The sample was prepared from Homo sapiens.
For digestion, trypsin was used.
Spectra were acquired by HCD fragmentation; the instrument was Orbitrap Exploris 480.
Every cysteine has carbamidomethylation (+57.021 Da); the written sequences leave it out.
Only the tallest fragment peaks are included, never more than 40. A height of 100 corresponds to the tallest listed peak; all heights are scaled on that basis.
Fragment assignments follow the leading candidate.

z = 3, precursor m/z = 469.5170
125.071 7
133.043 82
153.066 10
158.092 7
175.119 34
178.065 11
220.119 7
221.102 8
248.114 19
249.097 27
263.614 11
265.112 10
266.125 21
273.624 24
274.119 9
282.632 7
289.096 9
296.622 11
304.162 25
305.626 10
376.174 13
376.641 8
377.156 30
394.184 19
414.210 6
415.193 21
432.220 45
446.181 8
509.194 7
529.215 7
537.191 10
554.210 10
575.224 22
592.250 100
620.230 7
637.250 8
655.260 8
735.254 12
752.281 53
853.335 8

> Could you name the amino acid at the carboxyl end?
The residue is arginine (R).

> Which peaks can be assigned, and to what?
175.119 is y(1); 304.162 is y(2); 432.220 is y(3); 592.250 is y(4); 752.281 is y(5); 376.641 is y(5)++; 853.335 is y(6); 266.125 is b(2); 394.184 is b(3); 554.210 is b(4); 655.260 is b(5); 158.092 is y(1)-NH3; 414.210 is y(3)-H2O; 415.193 is y(3)-NH3; 575.224 is y(4)-NH3; 735.254 is y(5)-NH3; 248.114 is b(2)-H2O; 249.097 is b(2)-NH3; 376.174 is b(3)-H2O; 377.156 is b(3)-NH3; 537.191 is b(4)-NH3; 637.250 is b(5)-H2O; 289.096 is internal QC; 133.043 is C(cam) immonium

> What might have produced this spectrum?
QHQCTCCQER (firm, 99%)